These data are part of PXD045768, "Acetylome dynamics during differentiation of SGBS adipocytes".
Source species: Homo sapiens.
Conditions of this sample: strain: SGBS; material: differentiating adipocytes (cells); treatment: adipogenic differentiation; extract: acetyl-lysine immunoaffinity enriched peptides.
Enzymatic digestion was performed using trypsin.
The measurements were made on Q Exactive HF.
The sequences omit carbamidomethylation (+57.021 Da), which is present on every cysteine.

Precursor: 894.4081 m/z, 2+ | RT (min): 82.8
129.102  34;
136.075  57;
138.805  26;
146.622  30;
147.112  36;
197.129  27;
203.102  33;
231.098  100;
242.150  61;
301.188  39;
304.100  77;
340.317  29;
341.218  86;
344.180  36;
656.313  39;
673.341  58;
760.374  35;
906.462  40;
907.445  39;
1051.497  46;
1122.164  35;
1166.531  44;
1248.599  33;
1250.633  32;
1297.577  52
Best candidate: TELFMDSGFSPLCQR
Reliability: very high
Organism: Homo sapiens
Precursor neutral mass: 1786.802 Da
Fragment ions: 203.102 (a2) | 231.098 (b2) | 344.180 (b3) | 656.313 (y5-17) | 673.341 (y5) | 760.374 (y6) | 907.445 (y7) | 1051.497 (y9) | 1166.531 (y10) | 1297.577 (y11)